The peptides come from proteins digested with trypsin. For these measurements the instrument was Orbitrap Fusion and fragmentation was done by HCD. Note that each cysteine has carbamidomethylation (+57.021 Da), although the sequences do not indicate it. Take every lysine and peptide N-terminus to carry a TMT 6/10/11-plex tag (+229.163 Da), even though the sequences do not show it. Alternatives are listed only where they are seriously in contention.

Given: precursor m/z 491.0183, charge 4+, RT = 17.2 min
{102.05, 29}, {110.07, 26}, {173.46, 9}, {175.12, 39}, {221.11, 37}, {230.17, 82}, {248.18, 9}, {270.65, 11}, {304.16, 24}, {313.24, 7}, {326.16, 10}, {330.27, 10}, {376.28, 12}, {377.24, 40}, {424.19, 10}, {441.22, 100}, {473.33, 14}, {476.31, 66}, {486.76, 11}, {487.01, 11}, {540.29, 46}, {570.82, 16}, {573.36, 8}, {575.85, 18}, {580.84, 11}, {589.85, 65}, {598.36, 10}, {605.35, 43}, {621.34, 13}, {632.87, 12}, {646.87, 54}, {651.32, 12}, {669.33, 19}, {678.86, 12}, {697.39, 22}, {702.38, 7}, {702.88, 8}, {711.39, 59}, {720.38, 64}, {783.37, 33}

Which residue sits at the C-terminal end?
Arginine, written R.

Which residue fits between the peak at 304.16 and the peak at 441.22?
gap=137.06; residue=histidine (H); residue mass=137.06

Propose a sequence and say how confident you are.
FVEDTKNEVHER (0.99)

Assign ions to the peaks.
imm. E (102.05), imm. H (110.07), y1 (175.12), y3++ (221.11), cleaved tag (230.17), y4++ (270.65), y2 (304.16), y5-H2O++ (326.16), b1 (377.24), y3-NH3 (424.19), y3 (441.22), b2 (476.31), precursor-NH3++++ (486.76), precursor-NH3++++ iso1 (487.01), y4 (540.29), y7++ (570.82), internal TKN (573.36), b6-H2O++ (580.84), b6++ (589.85), b3 (605.35), y8++ (621.34), b7++ (646.87), y5-H2O (651.32), y5 (669.33), y9++ (678.86), b8-NH3++ (702.88), b8++ (711.39), b4 (720.38), y6 (783.37)

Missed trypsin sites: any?
Yes; the enzyme missed 1, after K6.

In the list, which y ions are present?
y1, y2, y3, y4, y5, y6, y7, y8 and y9.